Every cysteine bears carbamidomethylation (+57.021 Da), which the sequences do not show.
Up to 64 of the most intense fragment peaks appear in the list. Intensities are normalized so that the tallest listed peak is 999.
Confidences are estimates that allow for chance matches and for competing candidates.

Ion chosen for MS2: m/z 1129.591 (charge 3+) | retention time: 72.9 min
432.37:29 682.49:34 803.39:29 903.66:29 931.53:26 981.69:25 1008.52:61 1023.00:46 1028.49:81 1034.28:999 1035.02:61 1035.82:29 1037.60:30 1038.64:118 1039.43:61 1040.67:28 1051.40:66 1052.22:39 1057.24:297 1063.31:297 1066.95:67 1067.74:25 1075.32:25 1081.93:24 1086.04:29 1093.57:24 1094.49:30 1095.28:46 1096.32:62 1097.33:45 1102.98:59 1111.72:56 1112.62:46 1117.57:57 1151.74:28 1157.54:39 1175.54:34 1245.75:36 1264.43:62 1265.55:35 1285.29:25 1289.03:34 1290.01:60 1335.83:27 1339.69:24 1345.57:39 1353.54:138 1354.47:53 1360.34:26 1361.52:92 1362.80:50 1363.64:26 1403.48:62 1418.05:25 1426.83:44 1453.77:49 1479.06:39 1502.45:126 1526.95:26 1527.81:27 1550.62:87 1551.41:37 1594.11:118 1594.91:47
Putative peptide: VTSPPTVQSTISSSPIHQLSSTIGTYATLSPTK (confident)
Explained intensity: 54%
Bonds covered: 11 of 32
Source protein: Catenin delta-2 (Ctnnd2, O35927)
Species: Mus musculus
Neutral mass: 3385.751 Da
Order not fixed by the main ion series: V1-T2, P4-V7, Q8-I11, S13-L19, S21-T22, G24-Y26, A27-L29, S30-K33
Peak identities: 1034.28 = y30³⁺ | 1057.24 = y31-H2O³⁺ or y31-NH3³⁺ | 1063.31 = y31³⁺ | 1353.54 = y26²⁺ | 1038.64 = y10 | 1594.11 = y31²⁺ | 1550.62 = y30²⁺ | 1111.72 = b11 | 1095.28 = y21²⁺ | 1112.62 = b11 isotope | 1426.83 = y14 | 682.49 = b7 | 432.37 = y4 | 1151.74 = y11 | 1335.83 = b26²⁺ | 1339.69 = y13 | 1093.57 = b11-H2O

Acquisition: The sample was prepared from Mus musculus. The sample: run type: fraction series; material: brain; extract: whole proteome, in-gel tryptic digest; fraction: 4. Protease used: trypsin. The peptide ions were fragmented by CID; the mass spectrometer was LTQ Orbitrap. Low-resolution MS/MS; allow 0.5 m/z on fragment masses.